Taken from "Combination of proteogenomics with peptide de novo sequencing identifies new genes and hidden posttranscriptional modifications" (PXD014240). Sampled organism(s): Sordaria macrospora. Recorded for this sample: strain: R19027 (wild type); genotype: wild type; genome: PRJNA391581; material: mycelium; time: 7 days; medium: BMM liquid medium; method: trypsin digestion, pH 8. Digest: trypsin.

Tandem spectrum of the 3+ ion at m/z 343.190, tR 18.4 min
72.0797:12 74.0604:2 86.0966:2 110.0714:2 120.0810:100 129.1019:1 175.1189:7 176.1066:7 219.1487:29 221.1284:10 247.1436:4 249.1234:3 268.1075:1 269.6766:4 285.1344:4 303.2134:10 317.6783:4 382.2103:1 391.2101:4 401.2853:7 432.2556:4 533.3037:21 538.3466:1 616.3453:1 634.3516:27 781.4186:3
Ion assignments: 175.1189 y1 +R | 303.2134 y2 +K | 432.2556 y3 +E | 533.3037 y4 +T | 634.3516 y5 +T | 317.6783 y5^2 | 781.4186 y6 +F | 391.2101 y6^2 | 247.1436 b2 +FV | 616.3453 y5-18 | 382.2103 y6-18^2 | 219.1487 a2 | 221.1284 internal-FT-28 | 249.1234 internal-FT | 72.0797 imm. V | 74.0604 imm. T | 120.0810 imm. F
Putative IDs: {"FVFTTEKR": "99%"}
Mods: none
Elemental formula: C48H74N12O13
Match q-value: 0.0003
Organism: Sordaria macrospora
Measured neutral mass: 1026.548 Da
Cleavage: one end was not made by the enzyme
Order taken from the database: F1-V2